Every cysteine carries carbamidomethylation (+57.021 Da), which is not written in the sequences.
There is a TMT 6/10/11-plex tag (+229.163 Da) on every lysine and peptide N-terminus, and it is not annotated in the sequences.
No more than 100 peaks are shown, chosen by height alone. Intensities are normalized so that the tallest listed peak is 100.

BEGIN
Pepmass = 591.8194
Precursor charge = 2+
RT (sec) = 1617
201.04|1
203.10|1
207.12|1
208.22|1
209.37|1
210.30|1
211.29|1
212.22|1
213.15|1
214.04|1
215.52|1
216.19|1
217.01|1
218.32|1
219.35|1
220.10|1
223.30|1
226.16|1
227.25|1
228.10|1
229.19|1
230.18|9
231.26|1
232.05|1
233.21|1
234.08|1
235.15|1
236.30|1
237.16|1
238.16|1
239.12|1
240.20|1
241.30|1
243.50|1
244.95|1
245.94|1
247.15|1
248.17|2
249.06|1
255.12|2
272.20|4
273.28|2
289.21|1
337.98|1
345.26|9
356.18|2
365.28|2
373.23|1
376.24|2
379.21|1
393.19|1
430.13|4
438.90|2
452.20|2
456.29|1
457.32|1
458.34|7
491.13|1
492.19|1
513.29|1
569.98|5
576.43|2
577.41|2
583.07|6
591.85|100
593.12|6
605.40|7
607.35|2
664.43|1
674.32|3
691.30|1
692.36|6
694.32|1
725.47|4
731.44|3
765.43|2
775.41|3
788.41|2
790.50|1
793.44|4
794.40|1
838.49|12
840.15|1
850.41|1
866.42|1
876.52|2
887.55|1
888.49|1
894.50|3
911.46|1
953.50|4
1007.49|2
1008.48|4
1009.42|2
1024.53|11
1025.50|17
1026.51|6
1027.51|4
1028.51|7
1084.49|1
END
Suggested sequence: DLFSTTNR
Confidence in the match: 99%
Molecular formula: C48[13C]4H84N13[15N]O17; Error: -0.1 ppm; Backbone bonds with an ion: 7 of 7; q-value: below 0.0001; Stretches of unproven order: none
Annotated peaks: 272.20 = y2-NH3, 289.21 = y2, 345.26 = b1, 373.23 = y3-NH3, 458.34 = b2, 577.41 = a3, 583.07 = prec-H2O^2, 605.40 = b3, 664.43 = a4, 674.32 = b4-H2O, 692.36 = b4, 725.47 = y6, 775.41 = b5-H2O, 793.44 = b5, 794.40 = b5 M+1, 838.49 = y7, 876.52 = b6-H2O, 894.50 = b6, 1008.48 = b7, 1009.42 = b7 M+1

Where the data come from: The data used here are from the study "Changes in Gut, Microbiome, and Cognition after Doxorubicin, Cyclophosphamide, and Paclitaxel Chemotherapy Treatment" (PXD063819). Sample source (organism): Mus musculus. Mice were treated with chemotherapy (doxorubicin, cyclophosphamide and paclitaxel) to relate intestinal inflammation, gut microbiome changes and cognitive changes. Proteins were quantified in one TMT multiplex combining treated and control samples, split into basic-pH super-fractions. The proteins were cleaved with trypsin. Data were collected on Orbitrap Eclipse. Fragments were measured at unit resolution, so match them within 0.5 m/z.